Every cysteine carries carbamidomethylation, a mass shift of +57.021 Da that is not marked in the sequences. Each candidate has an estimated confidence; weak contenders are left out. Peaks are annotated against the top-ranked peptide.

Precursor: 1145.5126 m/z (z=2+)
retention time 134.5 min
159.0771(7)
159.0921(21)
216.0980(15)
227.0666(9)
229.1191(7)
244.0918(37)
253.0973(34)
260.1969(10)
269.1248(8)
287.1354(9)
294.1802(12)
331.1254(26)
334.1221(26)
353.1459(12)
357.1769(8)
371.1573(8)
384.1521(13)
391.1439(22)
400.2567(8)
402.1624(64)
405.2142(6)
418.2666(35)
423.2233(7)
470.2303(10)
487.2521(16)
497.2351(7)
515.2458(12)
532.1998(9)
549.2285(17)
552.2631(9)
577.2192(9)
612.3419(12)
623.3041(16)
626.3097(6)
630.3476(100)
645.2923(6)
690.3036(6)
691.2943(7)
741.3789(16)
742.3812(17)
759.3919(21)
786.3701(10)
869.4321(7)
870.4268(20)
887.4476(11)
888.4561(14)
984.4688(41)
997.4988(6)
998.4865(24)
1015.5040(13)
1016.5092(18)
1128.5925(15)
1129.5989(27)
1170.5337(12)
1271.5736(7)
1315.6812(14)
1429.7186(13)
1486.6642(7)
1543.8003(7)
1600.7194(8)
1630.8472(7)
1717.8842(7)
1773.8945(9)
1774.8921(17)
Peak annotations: immonium W 159.0921, y2+ 294.1802, b2+ 334.1221, b3+ 391.1439, internal NTGE 402.1624, y3-H2O+ 405.2142, y3+ 423.2233, a4+ 549.2285, y4+ 552.2631, b4+ 577.2192, y5+ 623.3041, b5-CH4SO+ 626.3097, b5+ 690.3036, internal P(ox)TFAEE 691.2943, y8+ 984.4688, y10+ 1170.5337, y11+ 1271.5736, y13+ 1486.6642, y14+ 1600.7194
What it could be:
#1 WM(ox)GWINTNTGEP(ox)TFAEEFK - low, 45%
#2 W(ox)MGWINTNTGEP(ox)TFAEEFK - very low, 15%
Neutral mass: 2289.011 Da

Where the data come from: The digestion used trypsin. Instrument = Q Exactive HF; fragmentation = HCD.